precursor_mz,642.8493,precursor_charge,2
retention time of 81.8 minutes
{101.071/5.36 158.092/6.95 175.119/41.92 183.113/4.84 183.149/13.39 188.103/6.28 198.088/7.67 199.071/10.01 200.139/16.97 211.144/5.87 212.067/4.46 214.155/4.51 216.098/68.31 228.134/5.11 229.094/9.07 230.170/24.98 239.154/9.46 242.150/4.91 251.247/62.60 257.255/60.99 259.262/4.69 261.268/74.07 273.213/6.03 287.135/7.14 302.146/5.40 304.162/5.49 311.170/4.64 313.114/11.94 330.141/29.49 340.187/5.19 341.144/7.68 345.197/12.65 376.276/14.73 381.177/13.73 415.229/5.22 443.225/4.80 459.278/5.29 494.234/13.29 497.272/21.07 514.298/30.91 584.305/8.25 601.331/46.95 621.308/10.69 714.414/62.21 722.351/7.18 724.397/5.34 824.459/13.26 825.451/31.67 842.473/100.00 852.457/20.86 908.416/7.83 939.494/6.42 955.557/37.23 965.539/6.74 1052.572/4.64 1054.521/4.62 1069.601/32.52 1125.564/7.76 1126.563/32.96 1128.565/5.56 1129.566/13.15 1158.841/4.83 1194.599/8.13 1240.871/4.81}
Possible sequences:
  TNNIQLSPIER: 0.99
Monoisotopic mass: 1283.6834 Da
Backbone bonds with an ion: 8 of 10
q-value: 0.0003
Organism: Mytilus galloprovincialis
Ions assigned: 842.47 (y7), 216.10 (b2), 714.41 (y6), 601.33 (y5), 175.12 (y1), 955.56 (y8), 1069.60 (y9), 825.45 (y7-NH3), 514.30 (y4), 330.14 (b3), 497.27 (y4-NH3), 200.14 (internal-NI-CO), 183.15 (internal-PI-CO), 824.46 (y7-H2O), 313.11 (b3-NH3), 199.07 (b2-NH3), 229.09 (internal-NN), 584.31 (y5-NH3), 198.09 (b2-H2O), 287.14 (y2-NH3), 158.09 (y1-NH3), 188.10 (a2), 211.14 (internal-PI), 304.16 (y2), 302.15 (a3), 101.07 (immonium Q), 415.23 (a4), 340.19 (internal-PIE), 228.13 (internal-NI), 242.15 (internal-IQ), 443.23 (b4), 1052.57 (y9-NH3), 214.16 (internal-IQ-CO)

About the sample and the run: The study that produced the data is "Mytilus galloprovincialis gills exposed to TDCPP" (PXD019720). Sample species: Mytilus galloprovincialis. The protease here was trypsin. Instrument used: LTQ Orbitrap Elite.